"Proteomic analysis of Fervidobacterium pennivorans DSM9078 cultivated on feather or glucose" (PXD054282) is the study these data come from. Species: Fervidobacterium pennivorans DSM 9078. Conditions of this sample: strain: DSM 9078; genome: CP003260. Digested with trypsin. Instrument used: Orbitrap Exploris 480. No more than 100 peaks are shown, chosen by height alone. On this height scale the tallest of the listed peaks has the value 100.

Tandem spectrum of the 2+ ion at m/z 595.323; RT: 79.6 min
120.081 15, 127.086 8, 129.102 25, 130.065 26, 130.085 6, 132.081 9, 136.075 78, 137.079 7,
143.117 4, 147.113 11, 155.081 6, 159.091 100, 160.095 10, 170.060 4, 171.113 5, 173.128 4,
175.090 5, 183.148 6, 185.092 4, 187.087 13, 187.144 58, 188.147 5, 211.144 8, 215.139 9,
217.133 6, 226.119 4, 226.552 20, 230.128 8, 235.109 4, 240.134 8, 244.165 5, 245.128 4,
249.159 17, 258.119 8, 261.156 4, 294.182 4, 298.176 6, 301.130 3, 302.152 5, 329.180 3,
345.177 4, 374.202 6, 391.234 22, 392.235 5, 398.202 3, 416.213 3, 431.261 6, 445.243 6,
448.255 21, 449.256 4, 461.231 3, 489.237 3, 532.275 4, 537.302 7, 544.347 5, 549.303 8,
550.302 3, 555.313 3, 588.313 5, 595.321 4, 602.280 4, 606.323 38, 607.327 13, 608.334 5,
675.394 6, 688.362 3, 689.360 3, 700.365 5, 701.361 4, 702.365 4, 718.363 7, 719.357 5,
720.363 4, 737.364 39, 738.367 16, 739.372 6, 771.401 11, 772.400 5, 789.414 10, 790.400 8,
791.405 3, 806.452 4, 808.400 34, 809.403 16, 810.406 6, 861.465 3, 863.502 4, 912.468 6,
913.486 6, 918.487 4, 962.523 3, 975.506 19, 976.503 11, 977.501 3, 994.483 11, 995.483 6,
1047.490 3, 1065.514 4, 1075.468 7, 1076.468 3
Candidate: TLGGWMLGINK, almost certain
Monoisotopic mass: 1188.6325 Da | Share of listed intensity explained: 30% | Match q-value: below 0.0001 | Measured neutral mass: 1188.631 Da | Specificity: one end was not made by the enzyme | Residues the ladder does not order: T1-L2, W5-M6, G8-I9
Marked peaks:
y1-H2O: 129.102
y1-NH3: 130.085
y1: 147.113
Imm-W: 159.091
Imm-W iso1: 160.095
a2: 187.144
a2 iso1: 188.147
b2: 215.139
a3: 244.165
y2: 261.156
internal GGW: 301.130
internal MLG: 302.152
b4: 329.180
y4: 431.261
y5: 544.347
precursor^2+: 595.321
y7: 861.465
y8: 918.487
y9: 975.506
y9 iso1: 976.503
y9 iso2: 977.501